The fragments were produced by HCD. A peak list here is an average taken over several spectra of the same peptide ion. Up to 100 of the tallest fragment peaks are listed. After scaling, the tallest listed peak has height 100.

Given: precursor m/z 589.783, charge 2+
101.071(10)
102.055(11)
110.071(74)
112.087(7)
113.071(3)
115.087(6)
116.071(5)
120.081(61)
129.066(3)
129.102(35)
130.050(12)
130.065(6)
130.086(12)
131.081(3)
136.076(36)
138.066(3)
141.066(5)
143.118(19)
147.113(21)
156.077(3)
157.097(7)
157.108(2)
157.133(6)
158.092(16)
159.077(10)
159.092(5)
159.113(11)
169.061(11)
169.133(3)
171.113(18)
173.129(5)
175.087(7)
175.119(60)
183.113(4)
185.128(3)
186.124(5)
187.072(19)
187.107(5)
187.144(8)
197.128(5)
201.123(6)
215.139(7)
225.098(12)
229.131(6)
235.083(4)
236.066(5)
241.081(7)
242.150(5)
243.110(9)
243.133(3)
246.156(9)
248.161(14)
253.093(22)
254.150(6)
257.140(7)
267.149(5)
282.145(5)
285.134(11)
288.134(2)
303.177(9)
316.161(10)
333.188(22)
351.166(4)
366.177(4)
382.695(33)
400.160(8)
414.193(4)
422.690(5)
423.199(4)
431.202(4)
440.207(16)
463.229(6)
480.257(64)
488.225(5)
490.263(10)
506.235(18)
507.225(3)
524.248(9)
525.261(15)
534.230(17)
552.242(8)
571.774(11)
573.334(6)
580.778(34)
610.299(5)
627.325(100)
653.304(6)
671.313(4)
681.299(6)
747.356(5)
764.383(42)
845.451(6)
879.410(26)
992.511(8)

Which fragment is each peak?
627.325,y5
110.071,immonium H
480.257,y4
120.081,immonium F
175.119,y1
764.383,y6
580.778,parent-H2O²⁺
382.695,y6²⁺
879.410,y7
253.093,internal DH
333.188,y3
187.072,b2
143.118,internal GL-CO
171.113,internal GL
534.230,b5-H2O
440.207,y7²⁺
158.092,y1-NH3
525.261,y9²⁺
225.098,internal DH-CO
102.055,a1
169.061,b2-H2O
285.134,internal HF
159.077,a2
316.161,y3-NH3
246.156,y2
524.248,a5
400.160,internal DHF
552.242,b5
257.140,internal HF-CO
112.087,immonium R-NH3
681.299,b6-H2O
463.229,y4-NH3
229.131,y2-NH3
747.356,y6-NH3
610.299,y5-NH3
282.145,b3-H2O
423.199,internal GLDH
431.202,y7-H2O²⁺
366.177,internal LDH
157.108,y1-H2O

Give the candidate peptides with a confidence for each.
- EGLDHFFSAR - near certain, 99%

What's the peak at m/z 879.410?
Identity of m/z 879.410: y7 - the last 7 residues (DHFFSAR), charge 1+.